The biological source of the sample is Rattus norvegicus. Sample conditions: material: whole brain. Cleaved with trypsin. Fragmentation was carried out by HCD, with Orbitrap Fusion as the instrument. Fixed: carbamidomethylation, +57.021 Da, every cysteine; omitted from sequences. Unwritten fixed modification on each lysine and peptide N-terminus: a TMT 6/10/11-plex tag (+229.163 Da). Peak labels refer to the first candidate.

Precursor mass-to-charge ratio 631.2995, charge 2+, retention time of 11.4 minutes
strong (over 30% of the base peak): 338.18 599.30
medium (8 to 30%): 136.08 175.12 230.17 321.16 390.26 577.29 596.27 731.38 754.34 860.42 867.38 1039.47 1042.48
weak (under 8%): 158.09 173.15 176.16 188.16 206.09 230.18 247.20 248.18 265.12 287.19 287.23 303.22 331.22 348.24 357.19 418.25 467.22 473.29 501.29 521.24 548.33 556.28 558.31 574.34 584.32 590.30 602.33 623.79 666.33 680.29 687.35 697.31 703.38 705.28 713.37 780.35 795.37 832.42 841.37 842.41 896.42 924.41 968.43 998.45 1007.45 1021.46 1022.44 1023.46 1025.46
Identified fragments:
136.08: imm Y
158.09: y1-NH3
175.12: y1
230.17: tag ion
303.22: a1
321.16: y2-NH3
331.22: b1
338.18: y2
390.26: a2
418.25: b2
467.22: y3
501.29: b3-CH4SO
596.27: y4
599.30: parent-CH4SO^2+
602.33: b4-CH4SO
666.33: b4
680.29: y5-NH3
697.31: y5
731.38: b5-CH4SO
780.35: y6-CH4SO
795.37: b5
860.42: b6-CH4SO
867.38: y7-CH4SO
896.42: a6
924.41: b6
Assignment: TSM[+15.9949]TEEYR
Certainty: almost certain, 99%
Modified residues: oxidation on M3; Chemical formula: C49[13C]4H85N12[15N]O20S; Precursor error: -1.2 ppm; Intensity explained: 69%; Backbone bonds with an ion: 7 of 7; Taxon: Rattus norvegicus; Observed mass: 1260.584 Da